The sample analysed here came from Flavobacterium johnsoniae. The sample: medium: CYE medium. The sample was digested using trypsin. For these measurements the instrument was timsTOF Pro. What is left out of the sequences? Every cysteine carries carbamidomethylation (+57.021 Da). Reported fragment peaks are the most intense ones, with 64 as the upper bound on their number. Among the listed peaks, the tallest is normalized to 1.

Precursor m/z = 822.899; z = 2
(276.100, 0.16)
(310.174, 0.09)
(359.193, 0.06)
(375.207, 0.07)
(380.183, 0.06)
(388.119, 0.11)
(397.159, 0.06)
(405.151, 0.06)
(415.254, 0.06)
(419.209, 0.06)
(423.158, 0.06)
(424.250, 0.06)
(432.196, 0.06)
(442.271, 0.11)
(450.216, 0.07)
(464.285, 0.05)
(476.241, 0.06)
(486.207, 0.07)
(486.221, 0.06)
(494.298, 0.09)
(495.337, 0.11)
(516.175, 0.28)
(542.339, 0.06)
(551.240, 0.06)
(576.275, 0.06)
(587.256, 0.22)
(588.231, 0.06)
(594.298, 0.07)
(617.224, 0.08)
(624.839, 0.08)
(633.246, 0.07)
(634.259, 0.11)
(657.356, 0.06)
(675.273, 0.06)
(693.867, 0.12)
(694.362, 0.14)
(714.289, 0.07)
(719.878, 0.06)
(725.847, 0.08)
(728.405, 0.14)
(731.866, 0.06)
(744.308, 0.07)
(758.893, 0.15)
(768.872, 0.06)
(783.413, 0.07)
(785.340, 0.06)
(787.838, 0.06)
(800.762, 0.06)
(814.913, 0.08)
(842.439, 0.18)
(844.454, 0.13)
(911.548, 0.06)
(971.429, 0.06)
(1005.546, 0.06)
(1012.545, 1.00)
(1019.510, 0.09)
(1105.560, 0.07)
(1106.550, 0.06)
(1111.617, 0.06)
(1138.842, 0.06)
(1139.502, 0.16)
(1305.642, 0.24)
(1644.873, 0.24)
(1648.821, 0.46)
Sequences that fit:
  EEM[Oxidation]QVGINAYALYK, probability 50%
  EEM[Oxidation]QVGLNAYALYK, probability 50%
Mass alone cannot separate the I and L versions.
Ions assigned for the leading candidate:
- y9, 1012.545
- b4-H2O, 516.175
- y7, 842.439
- y6, 728.405
- y12^2+, 693.867
- b3-H2O, 388.119
- y4, 494.298
- y2, 310.174
- b5, 633.246
- y5, 657.356
- b9-NH3, 971.429
- b7-H2O, 785.340
- y10, 1111.617